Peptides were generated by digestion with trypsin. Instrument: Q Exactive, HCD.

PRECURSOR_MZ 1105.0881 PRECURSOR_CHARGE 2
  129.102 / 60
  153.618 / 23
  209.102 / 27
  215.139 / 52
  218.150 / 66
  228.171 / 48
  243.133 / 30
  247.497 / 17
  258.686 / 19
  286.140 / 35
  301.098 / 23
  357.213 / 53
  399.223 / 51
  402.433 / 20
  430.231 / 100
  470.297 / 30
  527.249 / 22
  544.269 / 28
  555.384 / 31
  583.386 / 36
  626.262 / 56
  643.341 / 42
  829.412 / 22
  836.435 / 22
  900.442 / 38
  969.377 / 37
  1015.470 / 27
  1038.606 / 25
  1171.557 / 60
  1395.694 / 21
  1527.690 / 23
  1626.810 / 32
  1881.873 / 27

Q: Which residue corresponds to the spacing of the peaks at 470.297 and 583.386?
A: With a residue mass of 113.084, leucine or isoleucine (L/I) matches the gap of 113.089.

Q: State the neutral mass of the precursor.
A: The neutral mass is 2208.162 Da, from (m/z − 1.00728) × 2.

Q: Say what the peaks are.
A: 218.150 y2; 430.231 y4; 544.269 y5; 643.341 y6; 829.412 y8; 900.442 y9; 1015.470 y10; 1171.557 y12; 1626.810 y16; 228.171 b2; 357.213 b3; 470.297 b4; 583.386 b5; 129.102 y1-H2O; 527.249 y5-NH3; 555.384 a5; 215.139 internal EI-CO; 243.133 internal EI; 286.140 internal VDA

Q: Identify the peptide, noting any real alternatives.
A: VKEIIVDQLGVDAGEVNPDAK
Reliability: 0.99

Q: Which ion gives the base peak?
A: The signal at m/z 430.231 corresponds to y4, namely the last 4 residues (PDAK), charge 1+.

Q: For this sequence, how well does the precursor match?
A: Error in ppm: -1.0 (calculated m/z 1105.0892).

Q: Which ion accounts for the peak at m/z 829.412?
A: Peak m/z 829.412 -> y8: the last 8 residues (GEVNPDAK), charge 1+.

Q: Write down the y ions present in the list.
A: y2, y4, y5, y6, y8, y9, y10, y12 and y16.